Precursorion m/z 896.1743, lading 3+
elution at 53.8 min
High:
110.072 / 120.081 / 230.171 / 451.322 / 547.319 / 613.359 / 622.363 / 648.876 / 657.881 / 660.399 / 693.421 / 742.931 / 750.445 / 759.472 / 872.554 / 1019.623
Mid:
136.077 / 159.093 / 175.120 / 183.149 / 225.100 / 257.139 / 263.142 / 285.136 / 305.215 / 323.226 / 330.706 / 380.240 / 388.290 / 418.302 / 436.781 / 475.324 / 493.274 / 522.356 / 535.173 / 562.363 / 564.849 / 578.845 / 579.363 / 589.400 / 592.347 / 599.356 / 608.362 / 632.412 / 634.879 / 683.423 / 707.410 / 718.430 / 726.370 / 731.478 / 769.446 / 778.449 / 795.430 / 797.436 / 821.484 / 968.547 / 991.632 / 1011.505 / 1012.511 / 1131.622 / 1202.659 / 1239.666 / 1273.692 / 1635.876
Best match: [TMTpro]-NQLVLFHSAVAAYFAGNQK[TMTpro]
Certainty: almost certain, 99%
Formula: C112[13C]14H194N28[15N]4O32
Precursor error: +4.6 ppm
Explained intensity: 75%
Bonds covered: 16 of 18
Order not shown by the fragments: N1-Q2, N17-Q18
Annotation: {"y1+": 451.322, "y3+": 693.421, "y4+": 750.445, "y5+": 821.484, "y6+": 968.547, "y7+": 1131.622, "y8+": 1202.659, "y9+": 1273.692, "b2+": 547.319, "b3+": 660.399, "b4+": 759.472, "b5+": 872.554, "b6+": 1019.623, "b7++": 578.845, "b8++": 622.363, "b9++": 657.881, "b10++": 707.410, "b11++": 742.931, "b12++": 778.449, "b8-H2O++": 613.359, "b9-H2O++": 648.876, "b12-H2O++": 769.446, "a3+": 632.412, "a4+": 731.478, "a6+": 991.632, "internal HS": 225.100, "internal FH-CO": 257.139, "internal FH": 285.136, "H immonium": 110.072, "F immonium": 120.081, "Y immonium": 136.077, "tag ion": 305.215}

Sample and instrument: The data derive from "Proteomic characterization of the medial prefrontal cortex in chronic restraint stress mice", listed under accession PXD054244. Sample organism: Mus musculus. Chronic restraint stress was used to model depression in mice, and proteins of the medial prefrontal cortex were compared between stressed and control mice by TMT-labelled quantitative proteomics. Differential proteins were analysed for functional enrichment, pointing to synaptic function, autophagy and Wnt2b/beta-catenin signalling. The sample: material: medial prefrontal cortex. For digestion, trypsin was used. Instrument used: Orbitrap Fusion Lumos.